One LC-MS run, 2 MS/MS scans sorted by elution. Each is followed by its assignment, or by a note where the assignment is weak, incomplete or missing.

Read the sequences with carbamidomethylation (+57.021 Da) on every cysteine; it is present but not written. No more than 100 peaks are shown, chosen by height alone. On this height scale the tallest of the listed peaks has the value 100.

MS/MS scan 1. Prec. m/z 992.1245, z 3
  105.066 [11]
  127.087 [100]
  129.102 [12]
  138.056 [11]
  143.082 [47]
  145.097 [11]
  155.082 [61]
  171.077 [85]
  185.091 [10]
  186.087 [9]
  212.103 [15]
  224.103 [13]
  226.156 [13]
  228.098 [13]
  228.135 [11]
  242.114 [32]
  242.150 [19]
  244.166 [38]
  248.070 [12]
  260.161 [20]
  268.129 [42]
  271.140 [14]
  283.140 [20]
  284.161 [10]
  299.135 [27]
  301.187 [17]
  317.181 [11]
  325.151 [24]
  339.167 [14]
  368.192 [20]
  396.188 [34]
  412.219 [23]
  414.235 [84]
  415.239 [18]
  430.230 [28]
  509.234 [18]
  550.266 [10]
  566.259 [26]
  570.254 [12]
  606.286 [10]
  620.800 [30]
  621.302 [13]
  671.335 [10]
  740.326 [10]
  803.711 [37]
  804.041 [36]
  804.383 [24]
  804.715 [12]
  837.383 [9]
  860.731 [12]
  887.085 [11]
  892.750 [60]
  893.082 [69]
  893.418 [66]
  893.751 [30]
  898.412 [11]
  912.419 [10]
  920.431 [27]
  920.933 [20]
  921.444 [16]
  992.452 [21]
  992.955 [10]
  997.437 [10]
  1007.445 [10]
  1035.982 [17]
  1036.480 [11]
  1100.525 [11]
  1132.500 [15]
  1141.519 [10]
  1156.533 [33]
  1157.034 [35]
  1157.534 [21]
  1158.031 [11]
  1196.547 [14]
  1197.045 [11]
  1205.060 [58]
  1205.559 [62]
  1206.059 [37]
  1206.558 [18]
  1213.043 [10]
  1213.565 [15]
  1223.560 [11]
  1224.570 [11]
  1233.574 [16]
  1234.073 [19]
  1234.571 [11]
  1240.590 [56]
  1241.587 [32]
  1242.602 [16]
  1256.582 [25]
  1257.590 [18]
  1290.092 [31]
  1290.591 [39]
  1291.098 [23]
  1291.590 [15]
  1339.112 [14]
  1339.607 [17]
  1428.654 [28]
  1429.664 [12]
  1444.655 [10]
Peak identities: int(GP-CO) at 127.087; b2 at 171.077; y4 at 414.235; y26++ 13C at 1205.559; int(GP) at 155.082; y26++ at 1205.060; y13 at 1240.590; a2 at 143.082; int(GPP(+15.99)) at 268.129; y28++ 13C at 1290.591; y2 at 244.166; y26++ 13C2 at 1206.059; y25++ 13C at 1157.034; b5 at 396.188; y25++ at 1156.533; y13 13C at 1241.587; b3 at 242.114; y28++ at 1290.092; y13++ at 620.800; y15 at 1428.654; y19++ at 920.431; b4 at 299.135; b7 at 566.259; int(GPP(+15.99)G) at 325.151; int(P(+15.99)GLQ) at 412.219; y28++ 13C2 at 1291.098; y25++ 13C2 at 1157.534; y19++ 13C at 920.933; a5 at 368.192; y27++ 13C at 1234.073; int(LQ) at 242.150; y26++ 13C3 at 1206.558; y4 13C at 415.239; b6 at 509.234; y22++ at 1035.982; y3 at 301.187; y27++ at 1233.574; y28++ 13C3 at 1291.590; a4 at 271.140; int(P(+15.99)AGP) at 339.167; y26-NH3++ at 1196.547; int(GGP(+15.99)) at 228.098; y13++ 13C at 621.302; y2-H2O at 226.156; b3-H2O at 224.103; y15 13C at 1429.664; y1-H2O at 129.102; y22++ 13C at 1036.480; y27++ 13C2 at 1234.571; y25++ 13C3 at 1158.031; y26-NH3++ 13C at 1197.045; y13-NH3 at 1223.560; y13-NH3 13C at 1224.570; y3-NH3 at 284.161; int(P(+15.99)A) at 185.091; y7 at 671.335; int(QG) at 186.087
Rank 1: GP(+15.99)AGPP(+15.99)GPP(+15.99)GASGSP(+15.99)GLQGMP(+15.99)GERGGP(+15.99)GSP(+15.99)GPK, favoured, 70%
Precursor neutral mass: 2973.352 Da

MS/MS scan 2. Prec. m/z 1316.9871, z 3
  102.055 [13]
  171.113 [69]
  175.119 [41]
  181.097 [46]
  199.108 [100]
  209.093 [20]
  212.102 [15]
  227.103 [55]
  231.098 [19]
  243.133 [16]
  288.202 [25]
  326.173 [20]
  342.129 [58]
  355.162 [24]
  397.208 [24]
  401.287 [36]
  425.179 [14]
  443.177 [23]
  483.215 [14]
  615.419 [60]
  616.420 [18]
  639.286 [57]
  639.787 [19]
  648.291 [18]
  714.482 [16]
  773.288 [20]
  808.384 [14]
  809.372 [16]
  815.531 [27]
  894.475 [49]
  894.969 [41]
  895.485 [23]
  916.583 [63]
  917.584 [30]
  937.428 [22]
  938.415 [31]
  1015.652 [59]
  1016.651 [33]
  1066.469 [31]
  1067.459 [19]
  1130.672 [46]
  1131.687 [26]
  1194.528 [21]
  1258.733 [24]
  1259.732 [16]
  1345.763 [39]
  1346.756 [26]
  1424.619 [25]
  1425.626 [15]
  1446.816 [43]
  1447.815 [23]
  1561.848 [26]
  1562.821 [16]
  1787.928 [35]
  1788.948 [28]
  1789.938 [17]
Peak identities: int(PT) at 199.108; int(PT-CO) at 171.113; y8 at 916.583; y5 at 615.419; y9 at 1015.652; int(PED) at 342.129; int(PE) at 227.103; y16++ at 894.475; int(PT-H2O) at 181.097; y10 at 1130.672; y13 at 1446.816; y16++ 13C at 894.969; y1 at 175.119; y12 at 1345.763; y3 at 401.287; y16 at 1787.928; y9 13C at 1016.651; b9 at 1066.469; y8 13C at 917.584; y7 at 815.531; y14 at 1561.848; y12 13C at 1346.756; b12 at 1424.619; y2 at 288.202; int(PEQ) at 355.162; int(PTPT) at 397.208; y11 at 1258.733; int(TPED) at 443.177; y13 13C at 1447.815; b8 at 937.428; b10 at 1194.528; int(PE-H2O) at 209.093; b3 at 326.173; int(TE) at 231.098; y5 13C at 616.420; y6 at 714.482; int(LE) at 243.133; y11 13C at 1259.732; b12 13C at 1425.626; b7 at 808.384; imm(E) at 102.055
Rank 1: VPEPEQQEQ(+0.98)QTEVLEPTPTPEDTSQDVTTVTLLLR, uncertain, 45%; VPEPEQQ(+0.98)EQQTEVLEPTPTPEDTSQDVTTVTLLLR, outside chance, 25%; VPEPEQ(+0.98)QEQQTEVLEPTPTPEDTSQDVTTVTLLLR, outside chance, 20%
From protein: Smoothelin (Smtn, Q921U8) | Protein positions: 158-192 | Precursor neutral mass: 3947.939 Da

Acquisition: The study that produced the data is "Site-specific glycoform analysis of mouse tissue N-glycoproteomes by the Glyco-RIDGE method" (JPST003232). Sample origin: Mus musculus. Tissue proteins digested, glycopeptides enriched and desialylated (sialidase), optionally fractionated on ODS; analysed on monolithic column nanoLC with LTQ Orbitrap Velos, data-dependent HCD. Sample conditions: material: stomach. Protease: trypsin. The mass spectrometer used for acquisition was LTQ Orbitrap Velos.